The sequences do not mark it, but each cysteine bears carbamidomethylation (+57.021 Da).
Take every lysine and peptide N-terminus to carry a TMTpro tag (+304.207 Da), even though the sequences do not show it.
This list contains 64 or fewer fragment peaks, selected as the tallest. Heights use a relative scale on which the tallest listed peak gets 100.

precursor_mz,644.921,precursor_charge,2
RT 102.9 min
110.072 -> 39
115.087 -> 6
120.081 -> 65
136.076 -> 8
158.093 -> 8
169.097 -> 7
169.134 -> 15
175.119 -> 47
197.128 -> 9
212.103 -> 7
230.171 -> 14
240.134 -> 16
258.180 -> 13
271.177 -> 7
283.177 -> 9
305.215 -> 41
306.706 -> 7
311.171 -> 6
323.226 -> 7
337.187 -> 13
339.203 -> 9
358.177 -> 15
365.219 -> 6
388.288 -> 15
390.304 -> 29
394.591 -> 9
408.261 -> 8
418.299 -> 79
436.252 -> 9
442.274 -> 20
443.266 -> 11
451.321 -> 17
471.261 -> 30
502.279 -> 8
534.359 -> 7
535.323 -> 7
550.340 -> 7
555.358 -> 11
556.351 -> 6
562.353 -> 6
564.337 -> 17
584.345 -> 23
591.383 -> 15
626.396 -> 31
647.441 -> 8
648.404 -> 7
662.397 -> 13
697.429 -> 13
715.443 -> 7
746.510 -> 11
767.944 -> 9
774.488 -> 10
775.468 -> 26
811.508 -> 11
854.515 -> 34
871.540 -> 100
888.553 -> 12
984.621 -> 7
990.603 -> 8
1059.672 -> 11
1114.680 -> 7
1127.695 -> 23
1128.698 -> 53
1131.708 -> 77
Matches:
1. LPPYIILR, probability 98%
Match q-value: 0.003 | From protein: Pogo transposable element with KRAB domain (POGK, Q9P215) | Measured neutral mass: 1287.827 Da
Fragment assignments: 136.08 -> immonium Y | 158.09 -> y1-NH3 | 175.12 -> y1 | 271.18 -> y2-NH3 | 305.22 -> whole tag | 358.18 -> internal PPY | 390.30 -> a1 | 418.30 -> b1 | 471.26 -> internal PPYI | 584.35 -> internal PPYII | 697.43 -> internal PPYIIL | 774.49 -> y6 | 775.47 -> b4 | 854.52 -> y7-NH3 | 871.54 -> y7 | 888.55 -> b5

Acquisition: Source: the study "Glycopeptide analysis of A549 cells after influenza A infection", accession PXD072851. Protease for the digest: trypsin. Which fragmentation method? HCD.